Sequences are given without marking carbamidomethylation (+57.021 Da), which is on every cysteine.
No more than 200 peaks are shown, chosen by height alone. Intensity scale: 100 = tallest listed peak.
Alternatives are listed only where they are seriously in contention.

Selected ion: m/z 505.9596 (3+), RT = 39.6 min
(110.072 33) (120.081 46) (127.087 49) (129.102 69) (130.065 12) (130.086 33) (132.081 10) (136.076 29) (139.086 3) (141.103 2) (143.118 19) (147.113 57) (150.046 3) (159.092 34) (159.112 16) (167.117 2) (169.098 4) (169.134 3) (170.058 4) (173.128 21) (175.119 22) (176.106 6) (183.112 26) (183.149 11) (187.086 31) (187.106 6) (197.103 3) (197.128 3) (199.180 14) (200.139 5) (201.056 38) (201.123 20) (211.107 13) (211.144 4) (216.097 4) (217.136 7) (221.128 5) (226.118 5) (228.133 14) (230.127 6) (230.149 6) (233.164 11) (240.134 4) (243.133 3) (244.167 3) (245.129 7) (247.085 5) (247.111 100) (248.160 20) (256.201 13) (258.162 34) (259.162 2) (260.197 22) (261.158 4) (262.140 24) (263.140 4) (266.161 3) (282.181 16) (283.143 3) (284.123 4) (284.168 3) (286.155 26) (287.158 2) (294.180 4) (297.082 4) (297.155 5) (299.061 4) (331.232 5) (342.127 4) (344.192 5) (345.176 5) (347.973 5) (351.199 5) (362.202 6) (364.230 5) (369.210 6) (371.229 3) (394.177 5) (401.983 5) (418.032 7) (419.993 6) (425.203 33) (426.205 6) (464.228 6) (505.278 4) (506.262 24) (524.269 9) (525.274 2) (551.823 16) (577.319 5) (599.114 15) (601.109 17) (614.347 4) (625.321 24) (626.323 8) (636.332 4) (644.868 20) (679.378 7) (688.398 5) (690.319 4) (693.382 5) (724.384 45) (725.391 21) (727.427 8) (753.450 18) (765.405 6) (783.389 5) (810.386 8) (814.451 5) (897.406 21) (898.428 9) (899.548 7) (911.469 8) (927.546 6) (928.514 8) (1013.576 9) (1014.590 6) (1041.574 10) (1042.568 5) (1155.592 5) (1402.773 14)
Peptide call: LNSVGRPIFGLNTK (confidence 99%)
Monoisotopic mass: 1514.8569 Da
Error: +0.0 ppm
Source protein: long-chain-fatty-acid--CoA ligase (551837, A0A7M7H593)
Position in protein: 460-473
Stretches of unproven order: S3-V4, G5-I8, F9-G10
Peak annotations:
- 147.113: y1
- 248.160: y2
- 362.202: y3
- 679.378: y6
- 551.823: y10 2+
- 644.868: y12 2+
- 1402.773: y13
- 228.133: b2
- 1041.574: b10
- 129.102: y1-H2O
- 130.086: y1-NH3
- 230.149: y2-H2O
- 344.192: y3-H2O
- 345.176: y3-NH3
- 693.382: y13-NH3 2+
- 211.107: b2-NH3
- 297.155: b3-H2O
- 200.139: a2
- 120.081: imm(F)

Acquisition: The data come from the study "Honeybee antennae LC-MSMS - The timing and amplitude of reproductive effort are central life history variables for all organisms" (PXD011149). Source species: Apis mellifera. The digestion used trypsin. Measurements were performed with Q Exactive as the instrument.